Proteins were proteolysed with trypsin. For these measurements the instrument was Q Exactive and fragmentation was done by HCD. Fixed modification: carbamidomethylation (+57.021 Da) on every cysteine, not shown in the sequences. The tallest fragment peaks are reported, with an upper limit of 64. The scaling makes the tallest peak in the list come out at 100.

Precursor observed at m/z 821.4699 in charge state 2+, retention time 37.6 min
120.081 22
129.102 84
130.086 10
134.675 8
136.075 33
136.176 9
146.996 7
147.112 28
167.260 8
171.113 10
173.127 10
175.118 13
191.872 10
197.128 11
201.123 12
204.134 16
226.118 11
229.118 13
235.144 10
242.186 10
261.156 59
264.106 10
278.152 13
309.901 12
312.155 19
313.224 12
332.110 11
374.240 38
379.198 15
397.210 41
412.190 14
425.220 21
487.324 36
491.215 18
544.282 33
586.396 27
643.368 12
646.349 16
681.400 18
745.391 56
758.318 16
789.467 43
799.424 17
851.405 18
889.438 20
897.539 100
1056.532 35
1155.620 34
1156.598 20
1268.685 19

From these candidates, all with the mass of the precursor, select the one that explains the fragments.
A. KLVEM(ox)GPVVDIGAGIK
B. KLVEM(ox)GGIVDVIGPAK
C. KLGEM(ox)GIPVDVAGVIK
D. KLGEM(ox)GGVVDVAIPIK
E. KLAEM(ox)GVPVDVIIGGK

E (KLAEM(ox)GVPVDVIIGGK).

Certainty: 0.99
Peaks accounted for: 129.10 = y1-18, 130.09 = y1-17, 147.11 = y1, 171.11 = int(IG), 197.13 = int(VP), 204.13 = y2, 242.19 = b2, 261.16 = y3, 312.16 = int(PVD), 313.22 = b3, 374.24 = y4, 487.32 = y5, 586.40 = y6, 745.39 = b7, 789.47 = precursor-64(2+), 897.54 = y9, 1056.53 = b10, 1155.62 = b11, 1268.69 = b12